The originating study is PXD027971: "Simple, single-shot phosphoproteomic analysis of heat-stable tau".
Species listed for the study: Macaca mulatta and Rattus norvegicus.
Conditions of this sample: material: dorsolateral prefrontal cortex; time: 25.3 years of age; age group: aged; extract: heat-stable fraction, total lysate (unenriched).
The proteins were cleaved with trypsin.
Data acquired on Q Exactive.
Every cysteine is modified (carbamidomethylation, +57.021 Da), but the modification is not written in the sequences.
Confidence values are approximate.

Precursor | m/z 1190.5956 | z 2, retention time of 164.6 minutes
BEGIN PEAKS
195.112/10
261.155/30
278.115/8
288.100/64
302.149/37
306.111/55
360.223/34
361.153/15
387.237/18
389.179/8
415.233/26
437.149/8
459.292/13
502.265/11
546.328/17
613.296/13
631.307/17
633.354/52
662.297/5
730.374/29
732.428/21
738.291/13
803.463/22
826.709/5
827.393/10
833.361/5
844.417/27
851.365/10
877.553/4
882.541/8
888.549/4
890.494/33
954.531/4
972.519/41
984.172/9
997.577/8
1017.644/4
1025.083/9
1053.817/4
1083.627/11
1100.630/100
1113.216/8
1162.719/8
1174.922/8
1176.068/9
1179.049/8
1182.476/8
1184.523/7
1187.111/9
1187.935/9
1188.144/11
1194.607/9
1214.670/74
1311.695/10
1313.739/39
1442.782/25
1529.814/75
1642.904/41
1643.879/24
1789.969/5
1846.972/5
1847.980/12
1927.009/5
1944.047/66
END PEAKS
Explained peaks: y2 +NK = 261.155 | y3 +V = 360.223 | y4 +V = 459.292 | y5 +S = 546.328 | y6 +S = 633.354 | y7 +V = 732.428 | y8 +A = 803.463 | y9 +S = 890.494 | y11 +PL = 1100.630 | y12 +N = 1214.670 | y13 +V = 1313.739 | y14 +E = 1442.782 | y15 +S = 1529.814 | y16 +L = 1642.904 | y17 +F = 1789.969 | y18 +G = 1846.972 | y19 +P = 1944.047 | y19^2 = 972.519 | b3 +SSM = 306.111 | b4 +M = 437.149 | b7 +PGF = 738.291 | b8 +L = 851.365 | y19-17 = 1927.009 | b3-18 = 288.100 | b8-18 = 833.361 | a3 = 278.115 | internal PGF = 302.149 | internal PGFL = 415.233 | internal PGFLS = 502.265 | internal PGFLSE = 631.307
Assignment: SSMMPGFLSEVNPLSAVSSVVNK, 99%
PTMs: none; Elemental formula: C103H170N26O34S2; Calculated mass: 2379.1814 Da; Precursor mass error: -2.0 ppm; Explained intensity: 73%; Bond coverage: 18 of 22; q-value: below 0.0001; Measured neutral mass: 2379.177 Da